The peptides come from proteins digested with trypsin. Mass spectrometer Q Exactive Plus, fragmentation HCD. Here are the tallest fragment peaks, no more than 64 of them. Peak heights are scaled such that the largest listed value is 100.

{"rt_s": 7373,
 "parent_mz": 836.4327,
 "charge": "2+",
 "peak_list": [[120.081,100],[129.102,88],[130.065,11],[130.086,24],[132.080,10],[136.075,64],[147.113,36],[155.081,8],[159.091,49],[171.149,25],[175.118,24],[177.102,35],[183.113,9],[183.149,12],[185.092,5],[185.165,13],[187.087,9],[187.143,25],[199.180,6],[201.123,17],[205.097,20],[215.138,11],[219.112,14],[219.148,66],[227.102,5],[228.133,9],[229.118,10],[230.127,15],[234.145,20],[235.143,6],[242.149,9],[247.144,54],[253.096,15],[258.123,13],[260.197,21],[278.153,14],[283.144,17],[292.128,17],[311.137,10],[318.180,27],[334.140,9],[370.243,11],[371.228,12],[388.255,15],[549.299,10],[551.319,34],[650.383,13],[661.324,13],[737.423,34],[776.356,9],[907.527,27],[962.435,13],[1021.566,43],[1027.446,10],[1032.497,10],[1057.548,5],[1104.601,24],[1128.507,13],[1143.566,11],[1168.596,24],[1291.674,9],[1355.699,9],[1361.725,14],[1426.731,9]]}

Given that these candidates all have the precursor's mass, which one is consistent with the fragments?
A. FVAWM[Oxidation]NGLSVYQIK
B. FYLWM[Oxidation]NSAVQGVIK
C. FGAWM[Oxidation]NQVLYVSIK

Chosen: A (FVAWM[Oxidation]NGLSVYQIK).

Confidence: 0.99
Peak assignments: 147.113 y1; 260.197 y2; 388.255 y3; 551.319 y4; 650.383 y5; 737.423 y6; 907.527 y8; 1021.566 y9; 1168.596 y10; 247.144 b2; 318.180 b3; 129.102 y1-H2O; 130.086 y1-NH3; 370.243 y3-H2O; 371.228 y3-NH3; 1104.601 y10-CH4SO; 1361.725 y12-CH4SO; 1057.548 b10-CH4SO; 219.148 a2; 183.113 int. LS-H2O; 201.123 int. LS; 230.127 int. AW-CO; 242.149 int. QI; 258.123 int. AW; 292.128 int. YQ; 120.081 immonium F; 136.075 immonium Y; 159.091 immonium W